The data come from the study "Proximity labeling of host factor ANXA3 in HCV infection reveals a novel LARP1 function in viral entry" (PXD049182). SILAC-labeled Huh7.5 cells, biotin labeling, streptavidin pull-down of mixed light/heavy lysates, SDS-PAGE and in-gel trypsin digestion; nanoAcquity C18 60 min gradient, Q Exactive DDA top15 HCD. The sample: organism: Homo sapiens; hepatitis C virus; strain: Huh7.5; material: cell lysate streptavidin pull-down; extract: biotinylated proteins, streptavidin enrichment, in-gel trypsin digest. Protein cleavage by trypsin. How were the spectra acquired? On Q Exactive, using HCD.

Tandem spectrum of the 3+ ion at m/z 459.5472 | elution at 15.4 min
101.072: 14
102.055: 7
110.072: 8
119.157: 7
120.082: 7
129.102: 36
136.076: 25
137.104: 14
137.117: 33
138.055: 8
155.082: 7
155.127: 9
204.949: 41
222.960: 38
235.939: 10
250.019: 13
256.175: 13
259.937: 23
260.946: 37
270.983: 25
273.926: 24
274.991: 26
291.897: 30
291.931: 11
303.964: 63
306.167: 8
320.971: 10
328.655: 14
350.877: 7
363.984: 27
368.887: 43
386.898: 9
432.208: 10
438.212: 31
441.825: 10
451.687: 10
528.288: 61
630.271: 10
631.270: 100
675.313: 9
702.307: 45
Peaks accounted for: 101.072 [imm Q], 136.076 [imm Y], 137.117 [y1-H2O], 155.127 [y1], 256.175 [y2], 438.212 [prec-CH4SO³⁺], 528.288 [y5], 631.270 [b5], 675.313 [y6], 702.307 [b6]
Leading candidate: AR(+10.01)DYDAM(+15.99)GSQTK(+8.01)
How sure: 80%
Observed mass: 1375.620 Da